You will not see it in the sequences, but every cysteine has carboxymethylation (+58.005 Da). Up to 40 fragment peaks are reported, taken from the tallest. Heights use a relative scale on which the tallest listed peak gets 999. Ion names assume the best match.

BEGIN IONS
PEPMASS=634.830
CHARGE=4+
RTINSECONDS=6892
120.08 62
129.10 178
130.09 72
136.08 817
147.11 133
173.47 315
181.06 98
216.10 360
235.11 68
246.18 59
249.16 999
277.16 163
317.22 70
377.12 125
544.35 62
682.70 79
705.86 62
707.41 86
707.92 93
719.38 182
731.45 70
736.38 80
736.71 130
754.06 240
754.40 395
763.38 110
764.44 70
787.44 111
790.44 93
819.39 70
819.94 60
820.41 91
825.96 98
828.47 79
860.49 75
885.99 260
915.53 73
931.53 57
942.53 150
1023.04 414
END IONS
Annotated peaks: y1+ (147.11); y2+ (246.18); y3+ (317.22); y5+ (544.35); y7+ (787.44); y8+ (915.53); y12++ (707.41); y14++ (828.47); y15++ (885.99); y16++ (942.53); y17++ (1023.04); y19+++ (754.06); b2+ (277.16); y1-H2O+ (129.10); y1-NH3+ (130.09); a2+ (249.16); int. SQ (216.10); int. SQC (377.12); imm. Y (136.08); y12++ iso1 (707.92); y19+++ iso1 (754.40)
Putative IDs:
1. YISQCIDEIKQELKQDNIAVK (0.99)
Molecular formula: C110H182N28O38S; Cleavages seen: 12 of 20; Protein match: AP-3 complex subunit delta-1 (AP3D1, O14617); Residues: 35-55; Residues whose order the peaks leave open: Y1-I2, S3-Q4, E8-I9, K10-L13, Q15-D16, N17-I18

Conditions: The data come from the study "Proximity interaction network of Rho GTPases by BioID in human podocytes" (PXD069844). The sample analysed here came from Homo sapiens. The sample: material: immortalized podocytes, streptavidin pulldown; treatment: BioID bait Cdc42; genotype: wild type. Digestion was done with trypsin. Instrument: Orbitrap Fusion.